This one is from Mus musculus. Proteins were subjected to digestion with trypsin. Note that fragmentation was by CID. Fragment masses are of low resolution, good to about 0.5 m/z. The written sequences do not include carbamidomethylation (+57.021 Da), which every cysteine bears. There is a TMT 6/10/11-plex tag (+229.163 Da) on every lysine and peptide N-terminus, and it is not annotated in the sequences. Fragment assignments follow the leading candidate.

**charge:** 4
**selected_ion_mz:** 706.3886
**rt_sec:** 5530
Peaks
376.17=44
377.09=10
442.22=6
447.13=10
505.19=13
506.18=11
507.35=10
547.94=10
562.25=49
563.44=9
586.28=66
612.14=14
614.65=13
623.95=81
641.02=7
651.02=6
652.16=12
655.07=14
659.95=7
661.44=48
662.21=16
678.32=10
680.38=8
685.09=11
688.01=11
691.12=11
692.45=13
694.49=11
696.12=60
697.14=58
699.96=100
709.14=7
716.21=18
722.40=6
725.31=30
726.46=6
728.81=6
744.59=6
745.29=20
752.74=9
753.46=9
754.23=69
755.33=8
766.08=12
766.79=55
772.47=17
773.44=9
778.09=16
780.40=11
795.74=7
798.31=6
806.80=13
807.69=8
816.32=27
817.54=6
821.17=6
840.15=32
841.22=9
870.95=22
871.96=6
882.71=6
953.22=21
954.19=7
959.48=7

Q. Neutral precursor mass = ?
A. Evaluating 4 × (m/z − 1.00728) gives 2821.525 Da.

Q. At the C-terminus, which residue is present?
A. Lysine (K)

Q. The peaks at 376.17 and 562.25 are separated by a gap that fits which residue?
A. That is a gap of 186.08, so it matches tryptophan (W) (residue mass 186.08).

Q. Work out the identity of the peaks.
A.
* 376.17 = y1
* 377.09 = y1 iso1
* 562.25 = y2
* 563.44 = y2 iso1
* 586.28 = b3-H2O or b11+++
* 623.95 = b12+++
* 659.95 = y8++
* 696.12 = b8++
* 699.96 = b14+++
* 716.21 = y9++
* 725.31 = y3
* 726.46 = y3 iso1
* 752.74 = b9++

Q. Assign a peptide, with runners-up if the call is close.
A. VQFAKDEDLHDILDYWK
Confidence: high, 98%
Next best: -

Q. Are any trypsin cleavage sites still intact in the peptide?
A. 1, C-terminal to K5.

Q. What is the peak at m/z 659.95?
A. Peak m/z 659.95 -> y8++: the last 8 residues (HDILDYWK), charge 2+.

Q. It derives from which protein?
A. Protein ELFN1 (Elfn1, Q8C8T7), residues 804 to 820 (other genes whose proteins hold it: 1).

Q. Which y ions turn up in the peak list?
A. y1, y2, y3, y8 and y9.